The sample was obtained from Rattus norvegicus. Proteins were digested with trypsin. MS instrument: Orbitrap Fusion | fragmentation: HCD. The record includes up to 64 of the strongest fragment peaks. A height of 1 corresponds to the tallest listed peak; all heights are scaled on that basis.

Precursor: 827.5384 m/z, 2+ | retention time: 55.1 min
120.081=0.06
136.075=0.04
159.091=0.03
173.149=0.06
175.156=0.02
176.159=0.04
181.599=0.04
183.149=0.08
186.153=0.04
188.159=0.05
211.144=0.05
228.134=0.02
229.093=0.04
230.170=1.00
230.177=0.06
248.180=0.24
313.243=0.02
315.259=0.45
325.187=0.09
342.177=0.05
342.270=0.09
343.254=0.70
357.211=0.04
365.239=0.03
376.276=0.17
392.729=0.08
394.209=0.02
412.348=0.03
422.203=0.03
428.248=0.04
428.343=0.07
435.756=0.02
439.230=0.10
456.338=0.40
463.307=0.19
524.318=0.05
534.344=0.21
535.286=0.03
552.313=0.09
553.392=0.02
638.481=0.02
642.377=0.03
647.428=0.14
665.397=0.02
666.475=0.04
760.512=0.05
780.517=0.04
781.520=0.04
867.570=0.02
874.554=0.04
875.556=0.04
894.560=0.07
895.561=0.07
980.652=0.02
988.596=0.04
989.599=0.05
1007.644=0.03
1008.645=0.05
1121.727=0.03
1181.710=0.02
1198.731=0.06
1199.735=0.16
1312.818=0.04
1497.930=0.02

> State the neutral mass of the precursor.
Take the m/z, subtract 1.00728, multiply what remains by 2, and you get 1653.062 Da.

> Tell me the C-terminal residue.
Lysine (K)

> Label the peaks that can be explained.
376.276 = y1 +K[+229.1629] | 463.307 = y2 +S | 534.344 = y3 +A | 647.428 = y4 +L | 760.512 = y5 +L | 874.554 = y6 +N | 988.596 = y7 +N | 1198.731 = y9 +PL | 343.254 = b1 +[+229.1629]-I | 456.338 = b2 +L | 553.392 = b3 +P | 666.475 = b4 +L | 780.517 = b5 +N | 894.560 = b6 +N | 1007.644 = b7 +L | 1181.710 = y9-17 | 315.259 = a1 | 428.343 = a2 | 638.481 = a4 | 183.149 = LP-28 internal | 211.144 = LP internal | 228.134 = LN internal | 229.093 = NN internal | 325.187 = PLN internal | 342.177 = LNN internal | 439.230 = PLNN internal | 552.313 = PLNNL internal | 665.397 = PLNNLL internal | 230.170 = tag ion | 875.556 = y6 isotope | 895.561 = b6 isotope

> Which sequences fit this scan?
[+229.1629]-ILPLNNLLASK[+229.1629] (very high)